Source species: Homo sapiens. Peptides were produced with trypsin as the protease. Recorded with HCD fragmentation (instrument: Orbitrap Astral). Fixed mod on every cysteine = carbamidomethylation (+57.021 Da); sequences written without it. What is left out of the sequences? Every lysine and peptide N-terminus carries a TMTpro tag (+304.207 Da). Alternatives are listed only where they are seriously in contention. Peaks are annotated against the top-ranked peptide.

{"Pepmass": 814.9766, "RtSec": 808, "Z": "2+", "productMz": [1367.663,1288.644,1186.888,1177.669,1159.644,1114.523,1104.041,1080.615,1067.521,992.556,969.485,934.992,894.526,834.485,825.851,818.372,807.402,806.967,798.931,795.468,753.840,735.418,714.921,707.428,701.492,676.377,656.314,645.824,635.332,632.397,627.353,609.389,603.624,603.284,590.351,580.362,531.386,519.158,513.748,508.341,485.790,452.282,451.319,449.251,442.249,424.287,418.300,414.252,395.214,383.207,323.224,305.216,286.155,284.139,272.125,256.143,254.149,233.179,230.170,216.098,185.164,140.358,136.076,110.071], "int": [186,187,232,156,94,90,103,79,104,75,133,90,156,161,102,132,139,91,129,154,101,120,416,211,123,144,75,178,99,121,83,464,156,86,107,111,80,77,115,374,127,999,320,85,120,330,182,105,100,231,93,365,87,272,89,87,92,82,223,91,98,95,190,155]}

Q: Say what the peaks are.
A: 451.319 [y1+ +K], 508.341 [y2+ +G], 609.389 [y3+ +T], 795.468 [y4+ +W], 1080.615 [y6+ +WV], 1177.669 [y7+ +P], 452.282 [b1+ +F], 735.418 [b3+ +PW], 834.485 [b4+ +V], 424.287 [a1+], 383.207 [int PWV], 305.216 [whole tag]

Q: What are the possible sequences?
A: {"FPWVWTGK": "very strong"}

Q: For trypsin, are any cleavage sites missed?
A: No.

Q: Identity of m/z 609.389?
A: Peak at m/z 609.389, assigned y3+: the last 3 residues (TGK), charge 1+.

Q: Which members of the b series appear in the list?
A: b1, b3 and b4.